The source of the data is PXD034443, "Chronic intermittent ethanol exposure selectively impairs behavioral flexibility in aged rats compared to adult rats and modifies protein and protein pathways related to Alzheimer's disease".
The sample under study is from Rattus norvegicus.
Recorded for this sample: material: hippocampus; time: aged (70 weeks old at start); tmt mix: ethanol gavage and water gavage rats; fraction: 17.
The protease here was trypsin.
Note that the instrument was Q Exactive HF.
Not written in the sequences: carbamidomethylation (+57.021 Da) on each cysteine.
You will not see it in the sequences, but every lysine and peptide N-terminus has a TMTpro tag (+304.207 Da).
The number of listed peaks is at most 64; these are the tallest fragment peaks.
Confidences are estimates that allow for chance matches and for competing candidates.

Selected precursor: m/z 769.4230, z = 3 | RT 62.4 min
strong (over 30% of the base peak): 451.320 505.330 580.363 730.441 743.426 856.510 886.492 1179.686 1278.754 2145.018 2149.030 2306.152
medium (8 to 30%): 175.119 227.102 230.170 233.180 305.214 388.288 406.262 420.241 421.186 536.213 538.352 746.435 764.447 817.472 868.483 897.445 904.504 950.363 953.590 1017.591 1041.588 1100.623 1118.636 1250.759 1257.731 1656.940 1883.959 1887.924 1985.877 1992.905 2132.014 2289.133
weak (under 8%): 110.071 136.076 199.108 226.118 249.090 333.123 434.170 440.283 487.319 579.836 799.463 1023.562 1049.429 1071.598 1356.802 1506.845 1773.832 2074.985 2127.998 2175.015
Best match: TVPQSSLTM[Oxidation]GQLYEK
Reliability: very high
Close rivals: none close
Mods: oxidation on M9; Chemical formula: C89[13C]14H170N20[15N]4O32S; Precursor mass error: -0.6 ppm; Share of listed intensity explained: 43%; Measured neutral mass: 2305.247 Da; Order not fixed by the main ion series: P3-Q4, G10-Q11
Matched peaks: 136.076 -> Imm-Y, 226.118 -> internal PQ, 249.090 -> internal TM[Oxidation], 305.214 -> cleaved tag, 333.123 -> internal M[Oxidation]GQ, 406.262 -> b1, 420.241 -> y4-NH3++, 434.170 -> internal TM[Oxidation]GQ, 451.320 -> y1, 487.319 -> b2-H2O, 505.330 -> b2, 580.363 -> y2, 730.441 -> b4, 743.426 -> y3, 799.463 -> b5-H2O, 817.472 -> b5, 856.510 -> y4, 886.492 -> b6-H2O, 904.504 -> b6, 1017.591 -> b7, 1041.588 -> y6, 1100.623 -> b8-H2O, 1118.636 -> b8, 1883.959 -> y14-NH3